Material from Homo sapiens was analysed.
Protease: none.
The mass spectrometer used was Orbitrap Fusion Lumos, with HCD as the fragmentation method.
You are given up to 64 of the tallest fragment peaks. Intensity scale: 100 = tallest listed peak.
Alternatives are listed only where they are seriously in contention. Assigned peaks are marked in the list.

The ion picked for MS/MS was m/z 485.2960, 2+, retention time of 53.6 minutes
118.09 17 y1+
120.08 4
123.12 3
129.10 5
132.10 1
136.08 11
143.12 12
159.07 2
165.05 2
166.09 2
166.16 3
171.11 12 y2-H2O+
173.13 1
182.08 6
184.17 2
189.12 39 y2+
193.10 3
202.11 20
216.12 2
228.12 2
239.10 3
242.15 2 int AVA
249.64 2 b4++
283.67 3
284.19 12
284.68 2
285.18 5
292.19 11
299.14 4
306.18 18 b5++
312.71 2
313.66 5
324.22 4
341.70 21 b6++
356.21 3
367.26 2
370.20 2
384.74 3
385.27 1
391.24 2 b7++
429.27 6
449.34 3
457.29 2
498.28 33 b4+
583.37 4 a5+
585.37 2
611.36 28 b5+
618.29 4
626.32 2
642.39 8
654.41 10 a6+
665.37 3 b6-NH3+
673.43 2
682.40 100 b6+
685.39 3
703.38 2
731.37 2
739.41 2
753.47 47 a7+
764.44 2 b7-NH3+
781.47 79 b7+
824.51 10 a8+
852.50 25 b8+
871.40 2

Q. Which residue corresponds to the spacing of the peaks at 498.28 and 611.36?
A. The observed gap, 113.08, agrees with the residue mass of leucine or isoleucine (L/I), 113.08.

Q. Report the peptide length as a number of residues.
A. Length: 9 residues.

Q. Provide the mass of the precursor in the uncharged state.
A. 968.577 Da, calculated as (m/z − 1.00728) × 2.

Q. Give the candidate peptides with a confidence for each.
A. RINNIAVAV
Estimated confidence: 0.99

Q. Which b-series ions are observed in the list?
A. b4, b5, b6, b7 and b8.

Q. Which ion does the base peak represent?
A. What appears at m/z 682.40 is b6+, namely the first 6 residues (RINNIA), charge 1+.